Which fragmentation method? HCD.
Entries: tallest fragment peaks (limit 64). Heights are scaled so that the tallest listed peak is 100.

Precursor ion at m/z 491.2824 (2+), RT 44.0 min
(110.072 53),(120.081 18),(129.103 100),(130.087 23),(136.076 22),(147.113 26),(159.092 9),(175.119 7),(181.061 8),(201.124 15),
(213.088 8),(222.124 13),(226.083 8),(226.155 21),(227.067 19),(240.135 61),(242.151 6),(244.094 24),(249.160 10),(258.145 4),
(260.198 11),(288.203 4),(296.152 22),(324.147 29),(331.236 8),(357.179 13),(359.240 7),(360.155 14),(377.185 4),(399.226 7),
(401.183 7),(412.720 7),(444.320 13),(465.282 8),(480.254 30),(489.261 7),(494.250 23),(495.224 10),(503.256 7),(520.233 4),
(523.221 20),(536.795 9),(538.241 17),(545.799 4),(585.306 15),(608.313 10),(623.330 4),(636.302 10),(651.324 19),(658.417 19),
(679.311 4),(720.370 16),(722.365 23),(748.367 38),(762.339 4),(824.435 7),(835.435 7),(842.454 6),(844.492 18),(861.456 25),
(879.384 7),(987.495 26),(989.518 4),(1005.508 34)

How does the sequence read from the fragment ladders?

Precursor neutral mass is 980.550 Da (m/z 491.2824, charge state 2+).

y-ion ladder, read starting at the C-terminus, from H2O plus a proton (19.018):
y1 147.113: +128.095 = K
y2 260.198: +113.085 = L/I
y3 331.236: +71.038 = A
y4 444.320: +113.084 = L/I
y6 658.417: +214.097 = perhaps D + V (order unknown)
y7 844.492: +186.075 = W
The gap from the last y ion to the whole peptide (MH+) is 137.07, which corresponds to H

b ladder, starting at 1.007 for a proton, read from the N-terminus:
b2 324.147: +323.140 = perhaps H + W (order unknown)
b4 538.241: +214.094 = perhaps D + V (order unknown)
b5 651.324: +113.083 = L/I
b6 722.365: +71.041 = A
Step from the last b ion to MH+ less water: 241.18 = perhaps K + L/I (order unknown)

These singly charged ions give only part of the sequence: HW[214.094]LALK. L stands for leucine or isoleucine, which have the same mass.

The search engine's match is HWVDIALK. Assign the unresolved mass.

Gap 214.094 -> VD (214.095)
Calculated mass 980.544 Da; observed 980.550 Da.

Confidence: confident
Fragment assignments: 129.103 = y1-H2O, 110.072 = immonium H, 324.147 = b2, 147.113 = y1, 722.365 = b6, 130.087 = y1-NH3, 296.152 = a2, 658.417 = y6, 651.324 = b5, 844.492 = y7, 538.241 = b4, 444.320 = y4, 260.198 = y2, 159.092 = immonium W, 331.236 = y3, 399.226 = internal VDIA, 401.183 = internal WVD, 623.330 = a5, 520.233 = b4-H2O